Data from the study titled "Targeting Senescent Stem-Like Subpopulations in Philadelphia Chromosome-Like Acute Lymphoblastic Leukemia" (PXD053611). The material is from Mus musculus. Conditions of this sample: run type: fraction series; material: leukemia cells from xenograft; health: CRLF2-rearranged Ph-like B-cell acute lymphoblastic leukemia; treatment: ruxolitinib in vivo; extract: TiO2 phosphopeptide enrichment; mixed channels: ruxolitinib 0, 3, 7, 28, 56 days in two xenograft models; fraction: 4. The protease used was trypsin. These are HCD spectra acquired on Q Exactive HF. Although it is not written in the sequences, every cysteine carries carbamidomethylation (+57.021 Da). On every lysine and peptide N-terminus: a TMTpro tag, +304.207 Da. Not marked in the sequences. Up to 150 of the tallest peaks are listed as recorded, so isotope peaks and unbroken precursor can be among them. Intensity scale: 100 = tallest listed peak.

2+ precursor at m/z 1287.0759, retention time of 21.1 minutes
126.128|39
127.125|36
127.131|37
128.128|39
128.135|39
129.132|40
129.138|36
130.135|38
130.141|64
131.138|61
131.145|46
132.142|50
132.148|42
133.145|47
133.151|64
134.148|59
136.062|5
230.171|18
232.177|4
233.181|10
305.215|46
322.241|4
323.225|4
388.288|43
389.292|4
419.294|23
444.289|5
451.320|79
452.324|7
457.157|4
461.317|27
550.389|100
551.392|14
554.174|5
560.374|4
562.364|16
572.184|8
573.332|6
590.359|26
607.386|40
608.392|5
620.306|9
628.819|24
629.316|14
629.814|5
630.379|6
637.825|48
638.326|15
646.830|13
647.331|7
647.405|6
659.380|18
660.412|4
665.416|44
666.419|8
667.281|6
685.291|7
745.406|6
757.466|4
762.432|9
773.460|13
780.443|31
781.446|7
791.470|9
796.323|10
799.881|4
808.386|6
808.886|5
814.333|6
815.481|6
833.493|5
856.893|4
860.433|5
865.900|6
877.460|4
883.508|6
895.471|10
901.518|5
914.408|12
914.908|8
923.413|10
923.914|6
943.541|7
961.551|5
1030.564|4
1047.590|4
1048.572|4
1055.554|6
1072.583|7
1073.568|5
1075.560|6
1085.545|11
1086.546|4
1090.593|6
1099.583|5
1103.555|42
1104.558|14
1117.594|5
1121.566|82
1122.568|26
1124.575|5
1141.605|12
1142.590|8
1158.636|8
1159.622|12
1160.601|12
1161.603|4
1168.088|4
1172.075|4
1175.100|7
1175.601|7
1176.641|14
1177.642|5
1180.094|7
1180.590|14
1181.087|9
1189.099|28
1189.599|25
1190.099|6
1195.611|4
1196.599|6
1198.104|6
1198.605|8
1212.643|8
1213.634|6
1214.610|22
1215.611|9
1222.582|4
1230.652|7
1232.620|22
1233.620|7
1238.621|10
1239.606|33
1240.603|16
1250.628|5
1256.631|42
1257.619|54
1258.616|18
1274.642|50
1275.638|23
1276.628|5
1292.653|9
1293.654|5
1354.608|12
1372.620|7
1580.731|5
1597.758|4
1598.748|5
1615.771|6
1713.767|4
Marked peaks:
- y1, 451.320
- y2, 550.389
- y3, 665.416
- y4, 780.443
- y5, 895.471
- y7, 1121.566
- b1, 461.317
- b2, 590.359
- y3-18, 647.405
- y4-18, 762.432
- y5-18, 877.460
- y7-18, 1103.555
- b2-17, 573.332
- b3-98, 659.380
- b4-98, 815.481
- b5-98, 943.541
- b6-98, 1072.583
- b8-98, 1354.608
- a2, 562.364
- int. DPED, 457.157
- int. PEDDD, 572.184
- cleaved tag, 305.215
- reporter, 126.128
- reporter, 127.125
- reporter, 127.131
- reporter, 128.128
- reporter, 128.135
- reporter, 129.132
- reporter, 129.138
- reporter, 130.135
- reporter, 130.141
- reporter, 131.138
- reporter, 131.145
- reporter, 132.142
- reporter, 132.148
- reporter, 133.145
- reporter, 133.151
- reporter, 134.148
- y1 13C, 452.324
- y2 13C, 551.392
- y3 13C, 666.419
- y4 13C, 781.446
- y7-18 13C, 1104.558
- y7 13C, 1122.568
Likeliest peptide: RES(+79.97)RQES(+79.97)DPEDDDVK
How sure: firm
Modified residues: phosphorylation on S3 and phosphorylation on S7
Chemical formula: C86[13C]14H165N25[15N]4O45P2
Mass error: +1.2 ppm
Matched intensity: 56%
Protein's organism: Mus musculus